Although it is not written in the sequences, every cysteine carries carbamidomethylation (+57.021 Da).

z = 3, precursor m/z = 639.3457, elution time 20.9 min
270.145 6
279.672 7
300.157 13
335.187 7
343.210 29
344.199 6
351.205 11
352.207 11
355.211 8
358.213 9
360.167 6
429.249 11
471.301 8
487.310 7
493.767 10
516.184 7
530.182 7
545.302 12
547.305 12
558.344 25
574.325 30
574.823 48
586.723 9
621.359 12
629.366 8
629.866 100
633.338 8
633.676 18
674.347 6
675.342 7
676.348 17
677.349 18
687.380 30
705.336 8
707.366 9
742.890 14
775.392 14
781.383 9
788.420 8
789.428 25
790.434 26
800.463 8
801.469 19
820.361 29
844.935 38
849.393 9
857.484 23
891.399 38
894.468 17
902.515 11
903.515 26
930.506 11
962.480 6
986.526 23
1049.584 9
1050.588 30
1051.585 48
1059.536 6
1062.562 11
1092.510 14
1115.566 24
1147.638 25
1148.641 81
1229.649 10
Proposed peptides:
1) KVGFAANIEEGLESKPAR [99%]
Mods: none
Error: -0.5 ppm
Share of listed intensity explained: 33%
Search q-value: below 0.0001
Protein: Large ribosomal subunit protein uL5 (rplE, A0AAE6G0D8)
Position in protein: 24-41
Protein's organism: Myxococcus xanthus
Neutral mass: 1915.015 Da
Identified fragments:
mz,ion
279.672,y5(2+)
300.157,EGL internal
335.187,y6-H2O(2+)
343.210,y3
429.249,y8(2+)
471.301,y4
493.767,y9(2+)
558.344,y5
633.338,precursor-H2O(3+)
633.676,precursor-NH3(3+)
687.380,y6
707.366,y13(2+)
742.890,y14(2+)
800.463,y7
801.469,b8
844.935,y16(2+)
857.484,y8
894.468,y17(2+)
902.515,a9
930.506,b9
986.526,y9
1059.536,b10
1115.566,y10
1229.649,b12
Looks chimeric with: GGSWADCADALR (2+, m/z 639.78): y5 545.302, y6 705.336, y7 820.361, y8 891.399

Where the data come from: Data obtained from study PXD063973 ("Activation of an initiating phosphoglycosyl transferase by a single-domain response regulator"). Taxonomy: Myxococcus xanthus DK 1622. The sample: strain: DK1622 background; material: cells. The protease here was trypsin. Peptides were fragmented with HCD and the spectra were recorded on Orbitrap Exploris 480.